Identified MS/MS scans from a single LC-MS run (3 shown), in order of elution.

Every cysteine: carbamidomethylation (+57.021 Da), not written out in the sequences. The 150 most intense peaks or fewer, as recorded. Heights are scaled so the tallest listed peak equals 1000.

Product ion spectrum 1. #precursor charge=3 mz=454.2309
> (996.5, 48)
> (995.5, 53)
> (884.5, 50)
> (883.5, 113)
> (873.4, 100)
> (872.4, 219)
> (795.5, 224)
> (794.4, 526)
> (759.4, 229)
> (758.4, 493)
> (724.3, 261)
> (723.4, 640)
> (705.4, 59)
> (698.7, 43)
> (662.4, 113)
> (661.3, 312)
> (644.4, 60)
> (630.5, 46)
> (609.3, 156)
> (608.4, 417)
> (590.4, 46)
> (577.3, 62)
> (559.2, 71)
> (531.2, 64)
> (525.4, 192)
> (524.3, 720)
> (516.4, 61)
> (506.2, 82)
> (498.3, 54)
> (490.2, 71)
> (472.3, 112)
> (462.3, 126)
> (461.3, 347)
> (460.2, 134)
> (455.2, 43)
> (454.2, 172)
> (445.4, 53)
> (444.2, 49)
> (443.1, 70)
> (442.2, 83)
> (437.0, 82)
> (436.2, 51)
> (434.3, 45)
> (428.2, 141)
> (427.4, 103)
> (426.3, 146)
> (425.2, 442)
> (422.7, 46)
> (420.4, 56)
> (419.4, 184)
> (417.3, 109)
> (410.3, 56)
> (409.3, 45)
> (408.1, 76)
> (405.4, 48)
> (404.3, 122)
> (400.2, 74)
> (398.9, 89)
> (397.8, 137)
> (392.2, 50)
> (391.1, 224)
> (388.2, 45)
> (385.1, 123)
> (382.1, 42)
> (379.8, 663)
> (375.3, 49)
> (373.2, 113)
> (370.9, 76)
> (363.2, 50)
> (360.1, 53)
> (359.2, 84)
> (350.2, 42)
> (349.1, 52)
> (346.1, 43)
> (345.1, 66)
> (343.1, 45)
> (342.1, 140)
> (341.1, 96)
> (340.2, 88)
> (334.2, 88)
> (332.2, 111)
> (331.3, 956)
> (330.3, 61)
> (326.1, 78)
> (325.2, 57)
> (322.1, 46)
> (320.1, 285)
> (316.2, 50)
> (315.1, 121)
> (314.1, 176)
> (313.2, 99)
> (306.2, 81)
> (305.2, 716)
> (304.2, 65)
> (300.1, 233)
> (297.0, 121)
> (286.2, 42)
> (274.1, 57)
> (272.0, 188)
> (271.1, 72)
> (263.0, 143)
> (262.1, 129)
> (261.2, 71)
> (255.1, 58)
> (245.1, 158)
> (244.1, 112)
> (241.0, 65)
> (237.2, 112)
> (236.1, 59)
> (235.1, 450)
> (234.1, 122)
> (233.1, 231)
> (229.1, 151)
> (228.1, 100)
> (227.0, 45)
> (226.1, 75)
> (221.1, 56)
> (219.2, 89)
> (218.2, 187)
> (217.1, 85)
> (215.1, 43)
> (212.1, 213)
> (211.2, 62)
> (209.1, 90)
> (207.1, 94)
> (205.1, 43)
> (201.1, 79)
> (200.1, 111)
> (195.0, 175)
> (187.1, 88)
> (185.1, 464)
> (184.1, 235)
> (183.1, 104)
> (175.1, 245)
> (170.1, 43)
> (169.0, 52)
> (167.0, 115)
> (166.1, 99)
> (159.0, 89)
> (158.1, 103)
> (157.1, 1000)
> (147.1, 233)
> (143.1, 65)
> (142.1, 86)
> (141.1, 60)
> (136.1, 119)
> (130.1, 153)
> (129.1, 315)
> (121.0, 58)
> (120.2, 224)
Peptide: NNFINPHVYSR 0.99
Modified residues: none
Residues whose order the peaks leave open: F3-I4
Marked peaks:
- 120.2: imm. F
- 136.1: imm. Y
- 157.1: y1-18
- 175.1: y1
- 212.1: b2-17
- 229.1: b2
- 262.1: y2
- 331.3: y5^2
- 359.2: b3-17
- 379.8: y6^2
- 419.4: b7^2
- 425.2: y3
- 426.3: y3 iso1
- 437.0: y7^2
- 461.3: a4
- 472.3: b4-17
- 506.2: y4-18
- 524.3: y4
- 525.4: y4 iso1
- 661.3: y5
- 662.4: y5 iso1
- 758.4: y6
- 759.4: y6 iso1
- 872.4: y7
- 873.4: y7 iso1

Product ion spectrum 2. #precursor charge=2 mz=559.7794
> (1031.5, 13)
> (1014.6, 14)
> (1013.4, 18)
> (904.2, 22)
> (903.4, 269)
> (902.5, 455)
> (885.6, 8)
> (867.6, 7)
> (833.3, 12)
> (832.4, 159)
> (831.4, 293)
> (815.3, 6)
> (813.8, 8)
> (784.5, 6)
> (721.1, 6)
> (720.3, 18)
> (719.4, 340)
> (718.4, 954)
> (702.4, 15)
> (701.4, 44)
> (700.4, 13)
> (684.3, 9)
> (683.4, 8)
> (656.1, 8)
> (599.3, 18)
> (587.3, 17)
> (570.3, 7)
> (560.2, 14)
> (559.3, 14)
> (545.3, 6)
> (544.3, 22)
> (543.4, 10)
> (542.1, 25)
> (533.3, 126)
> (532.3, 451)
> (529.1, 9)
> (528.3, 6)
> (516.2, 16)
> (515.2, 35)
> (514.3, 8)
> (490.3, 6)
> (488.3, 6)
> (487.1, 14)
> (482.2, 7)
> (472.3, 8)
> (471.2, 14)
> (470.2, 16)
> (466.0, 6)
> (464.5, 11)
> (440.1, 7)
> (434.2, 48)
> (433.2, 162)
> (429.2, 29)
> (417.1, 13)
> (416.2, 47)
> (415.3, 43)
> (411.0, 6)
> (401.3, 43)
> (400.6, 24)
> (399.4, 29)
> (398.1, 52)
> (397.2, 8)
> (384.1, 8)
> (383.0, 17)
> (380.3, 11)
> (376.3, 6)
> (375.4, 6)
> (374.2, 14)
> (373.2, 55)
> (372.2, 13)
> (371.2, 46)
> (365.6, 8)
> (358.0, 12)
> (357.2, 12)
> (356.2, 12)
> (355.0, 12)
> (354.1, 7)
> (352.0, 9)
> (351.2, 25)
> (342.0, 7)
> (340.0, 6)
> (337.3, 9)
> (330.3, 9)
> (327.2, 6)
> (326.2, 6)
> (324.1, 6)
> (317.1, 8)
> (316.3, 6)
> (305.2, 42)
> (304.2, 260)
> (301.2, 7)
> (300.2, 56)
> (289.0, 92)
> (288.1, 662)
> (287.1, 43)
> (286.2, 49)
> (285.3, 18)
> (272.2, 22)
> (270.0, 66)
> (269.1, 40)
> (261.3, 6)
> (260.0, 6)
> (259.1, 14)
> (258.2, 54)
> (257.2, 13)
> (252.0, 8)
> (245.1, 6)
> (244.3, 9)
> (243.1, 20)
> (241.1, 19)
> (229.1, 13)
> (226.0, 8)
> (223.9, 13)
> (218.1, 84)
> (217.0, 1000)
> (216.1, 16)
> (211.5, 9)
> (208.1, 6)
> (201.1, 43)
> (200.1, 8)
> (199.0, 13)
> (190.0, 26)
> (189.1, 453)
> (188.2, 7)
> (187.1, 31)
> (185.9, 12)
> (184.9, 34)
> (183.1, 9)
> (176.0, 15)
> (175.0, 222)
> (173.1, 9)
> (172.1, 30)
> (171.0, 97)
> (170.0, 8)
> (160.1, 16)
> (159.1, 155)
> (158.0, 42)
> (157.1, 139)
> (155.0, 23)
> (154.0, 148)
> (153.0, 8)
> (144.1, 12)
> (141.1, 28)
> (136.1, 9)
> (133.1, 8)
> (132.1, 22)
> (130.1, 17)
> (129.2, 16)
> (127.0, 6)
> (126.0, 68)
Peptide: SEALWVEER 0.99
Modified residues: none
Residues whose order the peaks leave open: S1-E2
Marked peaks:
- 157.1: y1-18
- 159.1: imm. W
- 175.0: y1
- 189.1: a2
- 217.0: b2
- 270.0: b3-18
- 286.2: y2-18
- 288.1: b3
- 304.2: y2
- 373.2: a4
- 401.3: b4
- 415.3: y3-18
- 433.2: y3
- 434.2: y3 iso1
- 515.2: y4-17
- 532.3: y4
- 533.3: y4 iso1
- 718.4: y5
- 719.4: y5 iso1
- 831.4: y6
- 832.4: y6 iso1
- 902.5: y7
- 903.4: y7 iso1

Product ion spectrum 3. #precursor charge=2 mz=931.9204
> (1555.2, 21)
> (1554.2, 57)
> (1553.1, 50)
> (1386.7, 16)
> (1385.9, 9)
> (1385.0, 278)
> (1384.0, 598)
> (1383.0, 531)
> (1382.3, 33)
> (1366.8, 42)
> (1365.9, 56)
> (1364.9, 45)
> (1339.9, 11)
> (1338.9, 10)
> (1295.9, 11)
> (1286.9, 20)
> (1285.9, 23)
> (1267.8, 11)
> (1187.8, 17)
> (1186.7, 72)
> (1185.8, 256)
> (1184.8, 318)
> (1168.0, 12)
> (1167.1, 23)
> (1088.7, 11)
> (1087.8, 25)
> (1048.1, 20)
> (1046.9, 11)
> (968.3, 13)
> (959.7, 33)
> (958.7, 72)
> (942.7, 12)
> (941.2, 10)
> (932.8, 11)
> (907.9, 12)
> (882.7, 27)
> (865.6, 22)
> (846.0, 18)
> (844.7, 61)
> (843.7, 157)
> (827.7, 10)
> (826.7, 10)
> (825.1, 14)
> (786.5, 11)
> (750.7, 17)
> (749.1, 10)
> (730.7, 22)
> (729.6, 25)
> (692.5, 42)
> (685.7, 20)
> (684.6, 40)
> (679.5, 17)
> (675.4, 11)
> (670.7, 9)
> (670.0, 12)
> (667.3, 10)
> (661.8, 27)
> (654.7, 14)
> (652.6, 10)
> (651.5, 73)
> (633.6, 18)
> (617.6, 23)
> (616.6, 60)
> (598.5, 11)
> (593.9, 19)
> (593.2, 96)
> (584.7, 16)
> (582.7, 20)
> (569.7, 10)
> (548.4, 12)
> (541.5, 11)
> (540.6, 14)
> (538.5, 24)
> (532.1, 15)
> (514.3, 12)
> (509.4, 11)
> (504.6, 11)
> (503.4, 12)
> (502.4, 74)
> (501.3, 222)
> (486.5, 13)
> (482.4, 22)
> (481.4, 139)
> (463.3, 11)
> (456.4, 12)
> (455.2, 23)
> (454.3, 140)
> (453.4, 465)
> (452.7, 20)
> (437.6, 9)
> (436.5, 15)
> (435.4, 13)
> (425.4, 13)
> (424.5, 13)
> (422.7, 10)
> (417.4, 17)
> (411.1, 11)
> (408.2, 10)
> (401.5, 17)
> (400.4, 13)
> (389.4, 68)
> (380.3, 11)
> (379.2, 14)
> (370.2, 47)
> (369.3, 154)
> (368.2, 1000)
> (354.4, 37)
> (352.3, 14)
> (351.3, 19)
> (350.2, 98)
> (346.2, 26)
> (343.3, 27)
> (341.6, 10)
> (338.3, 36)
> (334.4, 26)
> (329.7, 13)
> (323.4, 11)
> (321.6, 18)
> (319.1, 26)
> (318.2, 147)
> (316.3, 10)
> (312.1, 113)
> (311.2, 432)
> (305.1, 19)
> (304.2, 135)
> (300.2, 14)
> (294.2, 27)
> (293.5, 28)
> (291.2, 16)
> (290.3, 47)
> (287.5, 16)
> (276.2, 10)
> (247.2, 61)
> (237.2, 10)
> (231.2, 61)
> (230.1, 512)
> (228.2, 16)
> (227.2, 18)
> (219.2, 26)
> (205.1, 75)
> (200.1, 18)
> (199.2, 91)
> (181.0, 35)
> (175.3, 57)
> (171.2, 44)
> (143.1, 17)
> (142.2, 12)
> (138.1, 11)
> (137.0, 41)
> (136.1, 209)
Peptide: YM[Oxidation]GLPTPEDNLDYYR 0.99
Modified residues: oxidation on M2
Residues whose order the peaks leave open: Y1-M2
Marked peaks:
- 175.3: y1
- 311.2: b2
- 338.3: y2
- 350.2: b3-18
- 351.3: b3-18 iso1
- 368.2: b3
- 369.3: b3 iso1
- 453.4: a4
- 481.4: b4
- 482.4: b4 iso1
- 501.3: y3
- 502.4: y3 iso1
- 593.2: y9^2
- 616.6: y4
- 617.6: y4 iso1
- 651.5: a6
- 729.6: y5
- 843.7: y6
- 844.7: y6 iso1
- 958.7: y7
- 959.7: y7 iso1
- 1087.8: y8
- 1088.7: y8 iso1
- 1184.8: y9
- 1185.8: y9 iso1
- 1285.9: y10
- 1286.9: y10 iso1
- 1365.9: y11-17
- 1366.8: y11-17 iso1
- 1383.0: y11

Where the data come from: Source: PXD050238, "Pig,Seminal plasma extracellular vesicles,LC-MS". The analysed material came from Sus scrofa domesticus. Extracellular vesicles isolated from seminal plasma by differential ultracentrifugation and 0.22 µm filtration; lysed in 8 M urea, reduced, alkylated, trypsin-digested by FASP; C18 nano-LC with 12-step separation on Orbitrap Fusion, data-dependent MS/MS. Experimental condition: strain: Yorkshire; material: seminal plasma extracellular vesicles; extract: ultracentrifugation-isolated vesicles, urea lysis, FASP trypsin digest. enzyme=trypsin. Acquired on Orbitrap Fusion with HCD. Fragment tolerance: 0.5 m/z.